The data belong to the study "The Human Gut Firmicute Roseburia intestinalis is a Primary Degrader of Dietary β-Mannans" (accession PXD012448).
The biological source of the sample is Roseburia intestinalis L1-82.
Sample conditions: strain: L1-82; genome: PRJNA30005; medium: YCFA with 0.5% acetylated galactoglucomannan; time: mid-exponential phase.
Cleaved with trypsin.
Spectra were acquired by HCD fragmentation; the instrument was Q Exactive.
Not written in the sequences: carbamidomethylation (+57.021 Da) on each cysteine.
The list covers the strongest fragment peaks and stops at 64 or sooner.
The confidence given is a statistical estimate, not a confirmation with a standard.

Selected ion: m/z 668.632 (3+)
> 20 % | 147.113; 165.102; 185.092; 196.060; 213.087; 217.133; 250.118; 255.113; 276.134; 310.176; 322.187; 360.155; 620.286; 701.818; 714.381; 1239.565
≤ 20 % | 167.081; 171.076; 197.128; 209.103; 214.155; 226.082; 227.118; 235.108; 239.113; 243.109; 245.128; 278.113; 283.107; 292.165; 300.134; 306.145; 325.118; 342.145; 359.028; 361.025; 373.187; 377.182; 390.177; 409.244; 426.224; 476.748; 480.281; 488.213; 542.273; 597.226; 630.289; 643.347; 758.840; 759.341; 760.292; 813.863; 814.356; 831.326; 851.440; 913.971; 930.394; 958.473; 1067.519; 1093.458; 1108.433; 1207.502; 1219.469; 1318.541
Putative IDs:
- DPFQNYGDDTHAYAVYK: 0.99
Modifications: none; Molecular formula: C91H122N22O30; Calculated monoisotopic mass: 2002.8697 Da; Explained intensity: 72%; Backbone bonds with an ion: 15 of 16; From protein: ABC transporter, solute-binding protein (msmE, C7G6G6); Protein positions: 272-288; Organism: Roseburia intestinalis; Precursor neutral mass: 2002.874 Da; Residues whose order the peaks leave open: G7-D8
Assignments: y(2)+ (310.176) | a(2)+ (185.092) | b(2)+ (213.087) | y(1)+ (147.113) | b(3)+ (360.155) | y(6)+ (714.381) | internal FQ (276.134) | internal PF-CO (217.133) | internal NY-CO (250.118) | y(11)+ (1239.565) | y(11)++ (620.286) | y(12)++ (701.818) | y(14)-NH3++ (814.356) | y(5)+ (643.347) | y(8)++ (476.748) | y(7)+ (851.440) | b(3)-H2O+ (342.145) | b(4)+ (488.213) | y(13)++ M+1 (759.341) | y(2)-H2O+ (292.165) | internal AY (235.108) | y(3)+ (409.244) | y(7)++ (426.224) | internal PF (245.128) | y(4)+ (480.281) | internal PFQ (373.187) | internal QN (243.109) | internal TH (239.113) | y(13)++ (758.840) | internal NY (278.113) | internal AYA (306.145) | y(14)-H2O++ (813.863) | internal FQN (390.177) | y(9)+ (1067.519) | internal HA (209.103) | y(16)+++ (630.289)